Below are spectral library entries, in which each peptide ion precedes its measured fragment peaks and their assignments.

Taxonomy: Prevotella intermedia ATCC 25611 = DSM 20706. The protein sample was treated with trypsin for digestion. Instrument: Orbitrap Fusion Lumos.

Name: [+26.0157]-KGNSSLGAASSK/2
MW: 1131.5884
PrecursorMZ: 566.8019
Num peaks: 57
84.080 14 imm(K-NH3)
85.977 3
86.096 5 imm(L/I)
91.148 3
94.724 3
96.073 4
101.107 6 imm(K)
104.201 4
110.071 16
112.375 4
117.205 5
117.349 4
122.533 5
127.123 7 a1+
129.102 50 y1-H2O+
130.086 17 y1-NH3+
138.105 5
147.112 27 y1+
155.117 22 b1+
157.097 6
165.187 6
169.097 7
175.118 9
178.243 18
184.659 6
187.145 10
204.134 7
216.134 13 y2-H2O+
226.119 8
234.145 34 y2+
272.817 6
309.155 7 b3-NH3+
321.177 32 y3+
397.202 7
414.692 6
458.737 9
467.742 7
520.271 22 y6+
534.289 47
545.278 13
548.787 8
549.287 15
550.261 7
557.794 43 prec-H2O++
558.289 100 prec-NH3++
622.249 9
671.284 7
724.368 8 b8-NH3+
741.387 16 b8+
807.417 10 y9+
812.425 10 b9+
823.444 12
951.689 8
953.331 7
978.484 19 y11+
1004.506 10
1072.004 8
Conf.: fairly confident, 85%

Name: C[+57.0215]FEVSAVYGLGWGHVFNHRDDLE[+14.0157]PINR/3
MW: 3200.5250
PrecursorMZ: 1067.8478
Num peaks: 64
120.080 6 imm(F)
133.043 12 a1+
136.075 5 imm(Y)
175.118 22 y1+
189.102 6
217.097 10
258.145 7 internal-VSA
263.085 12
272.135 4 y2-NH3+
277.118 13 internal-FE
280.111 90 a2+
291.079 6
298.140 5
301.096 4
308.106 63 b2+
369.224 15
376.186 5 internal-FEV
409.154 7 a3+
419.138 6 b3-H2O+
437.149 100 b3+
482.272 12 y4-NH3+
499.298 25 y4+
536.217 12 b4+
577.207 8
642.357 6 y5+
676.276 9 b6-H2O+
694.286 8 b6+
741.425 5
755.440 54 y6+
770.386 7 y12++
870.466 28 y7+
888.447 5 y14++
888.951 7 y14++ isotope
916.960 16 y15++
923.469 6
985.492 8 y8+
1001.985 5
1009.998 11 y16++
1029.997 10 y17-NH3++
1038.511 33 y17++
1086.538 4 y18-NH3++
1095.051 10 y18++
1115.052 12 y19-NH3++
1123.563 38 y19++
1196.583 22 y20-NH3++
1205.093 66 y20++
1246.121 10 y21-NH3++
1254.628 25 y21++
1255.129 47 y21++ isotope
1261.627 6 y10-NH3+
1281.636 7 y22-NH3++
1290.147 26 y22++
1325.153 18 y23-NH3++
1329.652 5
1330.653 5
1333.662 52 y23++
1374.682 8 y11-H2O+
1383.196 19 y24++
1429.717 5
1438.714 5 y25-H2O++
1447.718 13 y25++
1522.734 6 y12-NH3+
1654.751 4
1911.886 5
Conf.: fairly confident, 90%